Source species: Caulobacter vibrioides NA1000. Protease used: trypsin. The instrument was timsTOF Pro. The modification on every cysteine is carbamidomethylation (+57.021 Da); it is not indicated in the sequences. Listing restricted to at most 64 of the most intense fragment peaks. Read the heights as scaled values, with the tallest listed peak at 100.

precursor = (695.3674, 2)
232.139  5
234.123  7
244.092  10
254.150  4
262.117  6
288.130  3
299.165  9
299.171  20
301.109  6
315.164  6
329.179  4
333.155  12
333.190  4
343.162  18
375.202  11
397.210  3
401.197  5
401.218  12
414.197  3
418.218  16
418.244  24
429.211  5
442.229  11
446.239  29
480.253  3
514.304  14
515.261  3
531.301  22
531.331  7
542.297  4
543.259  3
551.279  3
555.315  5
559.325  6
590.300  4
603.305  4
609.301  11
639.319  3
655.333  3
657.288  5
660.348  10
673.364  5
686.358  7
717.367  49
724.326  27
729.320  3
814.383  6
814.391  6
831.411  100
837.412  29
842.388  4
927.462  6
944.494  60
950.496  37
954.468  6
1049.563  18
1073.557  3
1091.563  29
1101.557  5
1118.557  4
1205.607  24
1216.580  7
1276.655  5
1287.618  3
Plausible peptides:
- IANFINGELWGR [99%]
Mods: none
Chemical formula: C64H96N18O17
Calculated monoisotopic mass: 1388.7201 Da
Precursor error: +0.1 ppm
Bonds covered: 10 of 11
Source protein: Phosphatidylglycerol--prolipoprotein diacylglyceryl transferase (lgt, B8GZV6)
Protein positions: 157-168
Organism: Caulobacter vibrioides
Measured neutral mass: 1388.720 Da
Peak assignments:
831.41 → y7
944.49 → y8
717.37 → y6
446.24 → b4
1091.56 → y9
418.24 → a4
1205.61 → y10
531.30 → y4
299.17 → b3
418.22 → y3
333.16 → int(ANF)
375.20 → int(NFI)
660.35 → y5
686.36 → p-H2O²⁺
234.12 → int(NF-CO)
531.33 → a5
262.12 → int(NF)
927.46 → y8-NH3
814.38 → y7-NH3
559.33 → b5
1276.66 → y11
401.20 → y3-NH3
232.14 → y2
429.21 → b4-NH3
673.36 → b6
542.30 → b5-NH3
603.31 → y10²⁺
1073.56 → y9-H2O
414.20 → int(INGE)
Probably co-isolated: GGEVVLIDEFTGR (2+), giving b3 244.09, y3 333.19, b4 343.16, b5 442.23, y4 480.25, b6 555.32, y5 609.30, y6 724.33, y7 837.41, y8 950.50, y9 1049.56